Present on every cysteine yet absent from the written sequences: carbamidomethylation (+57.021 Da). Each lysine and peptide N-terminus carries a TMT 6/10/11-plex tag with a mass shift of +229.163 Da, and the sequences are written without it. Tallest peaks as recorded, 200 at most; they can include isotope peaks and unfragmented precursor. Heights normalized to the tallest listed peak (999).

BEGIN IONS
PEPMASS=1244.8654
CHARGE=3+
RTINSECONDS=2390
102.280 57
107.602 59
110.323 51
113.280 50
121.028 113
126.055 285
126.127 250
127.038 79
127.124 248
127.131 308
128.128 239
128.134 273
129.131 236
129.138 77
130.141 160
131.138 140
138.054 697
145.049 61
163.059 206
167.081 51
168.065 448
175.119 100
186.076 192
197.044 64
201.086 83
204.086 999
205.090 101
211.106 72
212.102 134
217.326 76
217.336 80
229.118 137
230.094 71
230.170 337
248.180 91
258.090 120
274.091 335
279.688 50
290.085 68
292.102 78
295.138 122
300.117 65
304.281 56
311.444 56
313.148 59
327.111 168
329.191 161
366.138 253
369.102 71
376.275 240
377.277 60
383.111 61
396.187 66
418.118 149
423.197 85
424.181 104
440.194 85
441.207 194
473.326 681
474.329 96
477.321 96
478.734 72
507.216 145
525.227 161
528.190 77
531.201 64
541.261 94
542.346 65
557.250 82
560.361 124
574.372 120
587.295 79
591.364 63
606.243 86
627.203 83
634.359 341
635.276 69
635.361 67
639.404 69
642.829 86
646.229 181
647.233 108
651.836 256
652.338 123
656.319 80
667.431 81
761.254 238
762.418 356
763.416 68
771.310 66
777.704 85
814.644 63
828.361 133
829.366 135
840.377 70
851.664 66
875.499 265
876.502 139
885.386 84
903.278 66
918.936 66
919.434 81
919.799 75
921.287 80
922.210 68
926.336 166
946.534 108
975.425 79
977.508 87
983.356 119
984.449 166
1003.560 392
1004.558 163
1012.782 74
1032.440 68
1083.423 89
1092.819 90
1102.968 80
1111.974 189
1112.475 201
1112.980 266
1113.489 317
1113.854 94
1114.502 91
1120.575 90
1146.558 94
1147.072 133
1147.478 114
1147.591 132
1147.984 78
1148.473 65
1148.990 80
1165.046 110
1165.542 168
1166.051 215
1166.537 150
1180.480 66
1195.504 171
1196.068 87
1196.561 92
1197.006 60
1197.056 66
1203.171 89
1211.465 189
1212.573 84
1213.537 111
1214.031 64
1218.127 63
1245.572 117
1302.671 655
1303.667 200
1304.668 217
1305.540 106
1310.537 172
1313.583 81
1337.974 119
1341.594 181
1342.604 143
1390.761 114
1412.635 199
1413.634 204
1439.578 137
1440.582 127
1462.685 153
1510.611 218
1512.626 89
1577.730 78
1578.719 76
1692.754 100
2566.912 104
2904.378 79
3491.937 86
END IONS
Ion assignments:
634.36 y3
762.42 y4
875.50 y5
946.53 y6
1003.56 y7
1302.67 y10
651.84 y10 2+
1462.69 y11
1577.73 y12
1692.75 y13
1111.97 y17 2+
1147.48 y18 2+
587.30 b3
926.34 b6
983.36 b7
1211.47 b9
1310.54 b10
1439.58 b11
1510.61 b12
642.83 y10-H2O 2+
1102.97 y17-H2O 2+
656.32 b4-H3PO4
828.36 b6-H3PO4
885.39 b7-H3PO4
984.45 b8-H3PO4
1212.57 b10-H3PO4
1341.59 b11-H3PO4
1412.64 b12-H3PO4
300.12 internal PSD
418.12 internal PCC
531.20 internal PCCL
541.26 internal PSDGAL
646.23 internal PCCLD
761.25 internal PCCLDD
230.17 intact tag
126.13 reporter ion
127.12 reporter ion
127.13 reporter ion
128.13 reporter ion
128.13 reporter ion
129.13 reporter ion
129.14 reporter ion
130.14 reporter ion
131.14 reporter ion
635.36 y3 isotope
647.23 internal PCCLD isotope
652.34 y10 2+ isotope
763.42 y4 isotope
829.37 b6-H3PO4 isotope
876.50 y5 isotope
1004.56 y7 isotope
1112.48 y17 2+ isotope
1112.98 y17 2+ 2nd isotope
1113.49 y17 2+ 3rd isotope
1147.98 y18 2+ isotope
1303.67 y10 isotope
1304.67 y10 2nd isotope
1342.60 b11-H3PO4 isotope
1413.63 b12-H3PO4 isotope
1440.58 b11 isotope
Top candidate: DNQS[+79.9663]GDGVEVEAPCCLDDCPSDGALQKEE, probability 99%
Mods: phosphorylation on S4
Error: +1.7 ppm
Share of listed intensity explained: 44%
Taxon: Danio rerio
Measured neutral mass: 3731.574 Da

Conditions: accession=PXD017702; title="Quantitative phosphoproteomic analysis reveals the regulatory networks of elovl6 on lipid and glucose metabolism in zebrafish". Species of origin: Danio rerio. Recorded for this sample: material: liver; extract: IMAC phosphopeptide enrichment; tmt mix: wild type and elovl6 knockout livers. The proteins had been digested by trypsin. Spectra were recorded on Q Exactive Plus using HCD fragmentation.